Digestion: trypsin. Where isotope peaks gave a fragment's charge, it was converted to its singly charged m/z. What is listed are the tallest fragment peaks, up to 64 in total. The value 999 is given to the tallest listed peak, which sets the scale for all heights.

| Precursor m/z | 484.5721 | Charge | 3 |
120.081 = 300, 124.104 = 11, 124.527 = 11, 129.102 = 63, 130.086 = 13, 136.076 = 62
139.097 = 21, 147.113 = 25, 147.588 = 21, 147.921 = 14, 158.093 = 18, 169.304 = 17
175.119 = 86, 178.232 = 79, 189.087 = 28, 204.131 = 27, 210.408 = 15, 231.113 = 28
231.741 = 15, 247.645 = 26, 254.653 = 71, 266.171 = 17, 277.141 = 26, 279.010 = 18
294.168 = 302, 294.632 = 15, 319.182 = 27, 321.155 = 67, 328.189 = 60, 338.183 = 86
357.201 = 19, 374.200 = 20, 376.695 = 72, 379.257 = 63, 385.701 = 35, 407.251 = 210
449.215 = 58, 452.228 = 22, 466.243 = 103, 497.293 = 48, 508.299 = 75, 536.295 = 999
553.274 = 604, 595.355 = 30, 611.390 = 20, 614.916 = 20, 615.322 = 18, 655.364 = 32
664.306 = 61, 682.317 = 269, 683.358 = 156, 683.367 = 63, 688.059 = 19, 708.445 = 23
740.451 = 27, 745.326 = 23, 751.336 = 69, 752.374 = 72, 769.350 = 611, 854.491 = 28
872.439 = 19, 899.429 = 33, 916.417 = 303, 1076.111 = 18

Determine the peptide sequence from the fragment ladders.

A neutral mass of 1450.694 Da follows from the precursor at m/z 484.5721 with charge 3+.

y series read C-terminus first; origin at water plus a proton (19.018):
y1 175.119: +156.101 = R
y2 338.183: +163.064 = Y
y3 466.243: +128.060 = Q
y4 553.274: +87.031 = S
y5 682.317: +129.043 = E
y6 769.350: +87.033 = S
y7 916.417: +147.067 = F
Delta (MH+ - last y): 535.28 = a gap, left open

The b series is read from the N-terminus and starts from a proton (1.007):
b2 294.168: +293.161 = a gap (could be H + R, in either order)
b3 407.251: +113.083 = L/I
b4 536.295: +129.044 = E
b5 683.358: +147.063 = F

So far the sequence reads (293.161 Da)LEFSESQYR, with masses in place of the unread parts. Leu and Ile weigh the same, so both are written L.

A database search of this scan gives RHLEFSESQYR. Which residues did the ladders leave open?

- RH: calculated 293.160, observed 293.161
Total: 1450.695 Da calculated, 1450.694 Da from the precursor.

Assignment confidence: 0.99
Annotation:
m/z 536.295: b4
m/z 769.350: y6
m/z 553.274: y4
m/z 916.417: y7
m/z 294.168: b2
m/z 120.081: immonium F
m/z 682.317: y5
m/z 407.251: b3
m/z 683.358: b5
m/z 466.243: y3
m/z 338.183: y2
m/z 175.119: y1
m/z 508.299: a4
m/z 376.695: b6-18^2
m/z 751.336: y6-18
m/z 321.155: y2-17
m/z 379.257: a3
m/z 136.076: immonium Y
m/z 664.306: y5-18
m/z 449.215: y3-17
m/z 385.701: b6^2
m/z 655.364: a5
m/z 204.131: b3^2
m/z 277.141: y4^2
m/z 147.588: b2^2
m/z 158.093: y1-17
m/z 266.171: a2